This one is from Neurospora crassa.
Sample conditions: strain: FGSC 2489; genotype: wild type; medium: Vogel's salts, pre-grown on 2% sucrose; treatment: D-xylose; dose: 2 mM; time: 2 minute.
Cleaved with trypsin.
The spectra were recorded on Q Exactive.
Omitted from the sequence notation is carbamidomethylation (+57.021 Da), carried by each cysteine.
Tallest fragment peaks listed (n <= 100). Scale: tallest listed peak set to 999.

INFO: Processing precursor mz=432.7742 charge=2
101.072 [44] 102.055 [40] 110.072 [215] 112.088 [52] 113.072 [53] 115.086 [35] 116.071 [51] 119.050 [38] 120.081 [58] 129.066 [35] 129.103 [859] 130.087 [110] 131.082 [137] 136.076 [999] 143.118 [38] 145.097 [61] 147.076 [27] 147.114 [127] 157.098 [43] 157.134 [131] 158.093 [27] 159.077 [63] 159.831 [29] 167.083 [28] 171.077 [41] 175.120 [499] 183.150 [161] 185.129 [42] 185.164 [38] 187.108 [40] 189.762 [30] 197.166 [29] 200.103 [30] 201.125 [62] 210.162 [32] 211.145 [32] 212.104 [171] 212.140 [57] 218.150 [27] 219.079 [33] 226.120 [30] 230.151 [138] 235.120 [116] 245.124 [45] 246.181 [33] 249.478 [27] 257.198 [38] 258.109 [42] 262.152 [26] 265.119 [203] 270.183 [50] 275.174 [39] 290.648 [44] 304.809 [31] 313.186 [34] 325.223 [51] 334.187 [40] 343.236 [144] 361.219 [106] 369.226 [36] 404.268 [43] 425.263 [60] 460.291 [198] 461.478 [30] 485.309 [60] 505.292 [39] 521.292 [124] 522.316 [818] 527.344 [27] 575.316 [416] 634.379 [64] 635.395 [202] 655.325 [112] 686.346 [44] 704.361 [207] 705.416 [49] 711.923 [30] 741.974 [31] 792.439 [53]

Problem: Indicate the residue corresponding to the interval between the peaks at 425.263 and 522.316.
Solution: They sit 97.053 apart, and that matches proline (P) (residue mass 97.053).

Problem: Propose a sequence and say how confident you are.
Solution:
  TKIPHIR, 0.95

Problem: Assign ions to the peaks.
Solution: y1 +R = 175.120, y3 +HI = 425.263, y4 +P = 522.316, y5 +I = 635.395, b2 +TK = 230.151, b3 +I = 343.236, y1-17 = 158.093, y4-17 = 505.292, b2-18 = 212.140, b3-18 = 325.223, imm H = 110.072, imm R-17 = 112.088